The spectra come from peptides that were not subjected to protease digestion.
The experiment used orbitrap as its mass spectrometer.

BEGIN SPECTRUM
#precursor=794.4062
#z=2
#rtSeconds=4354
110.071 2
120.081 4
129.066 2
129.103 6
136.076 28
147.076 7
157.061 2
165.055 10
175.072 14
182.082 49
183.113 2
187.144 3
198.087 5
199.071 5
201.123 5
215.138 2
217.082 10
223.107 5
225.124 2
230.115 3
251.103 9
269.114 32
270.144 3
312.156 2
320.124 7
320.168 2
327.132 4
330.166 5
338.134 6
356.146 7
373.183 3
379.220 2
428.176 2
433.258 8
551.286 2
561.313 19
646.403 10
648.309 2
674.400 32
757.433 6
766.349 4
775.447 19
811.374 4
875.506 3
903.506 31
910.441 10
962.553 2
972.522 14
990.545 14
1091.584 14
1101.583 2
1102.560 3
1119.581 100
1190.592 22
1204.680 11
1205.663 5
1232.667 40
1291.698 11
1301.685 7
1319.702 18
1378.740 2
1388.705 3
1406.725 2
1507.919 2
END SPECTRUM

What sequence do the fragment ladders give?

Charge 2+ and m/z 794.4062 put the neutral mass of the precursor at 1586.798 Da.

The y ladder begins at 19.018 (water plus a proton) and is read from the C-terminus:
y1 182.082: +163.064 = Y
y2 269.114: +87.032 = S
y3 356.146: +87.032 = S
The last y ion falls 1231.66 short of MH+, which corresponds to a gap of unknown composition

Take a proton (1.007) as the start and read the b series from the N-terminus:
b 433.258: +432.251 = a gap of unknown composition
b 561.313: +128.055 = Q
b 674.400: +113.087 = L/I
b 775.447: +101.047 = T
b 903.506: +128.059 = Q
b 990.545: +87.039 = S
b 1119.581: +129.036 = E
b 1232.667: +113.086 = L/I
b 1319.702: +87.035 = S
b 1406.725: +87.023 = S
From the final b ion to the full peptide (MH+, water subtracted): 163.07 = Y

From these steps alone: (432.251 Da)QLTQSELSSY. Read L as L or I.

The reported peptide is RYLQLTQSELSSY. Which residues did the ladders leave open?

- RYL: calculated 432.249, observed 432.251
Whole peptide: calculated 1586.794 Da, measured 1586.798.

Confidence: confident, 99%
Assignments: y(1) (182.082), y(2) (269.114), y(3) (356.146), b(3) (433.258), b(4) (561.313), b(5) (674.400), b(6) (775.447), b(7) (903.506), b(8) (990.545), b(9) (1119.581), b(10) (1232.667), b(11) (1319.702), b(12) (1406.725), y(2)-H2O (251.103), y(3)-H2O (338.134), b(6)-H2O (757.433), b(6)-H2O 2+ (379.220), b(8)-H2O (972.522), b(9)-NH3 (1102.560), b(9)-H2O 2+ (551.286), b(11)-H2O (1301.685), a(5) (646.403), a(7) (875.506), a(9) (1091.584), a(11) (1291.698), a(12) (1378.740), int SS-CO (147.076), int SS-H2O (157.061), int SS (175.072), int LS-H2O (183.113), int LT-CO (187.144), int SE-H2O (199.071), int LS (201.123), int LT (215.138), int SE (217.082), int TQ (230.115), int SEL-H2O (312.156), int SEL (330.166), immonium Y (136.076)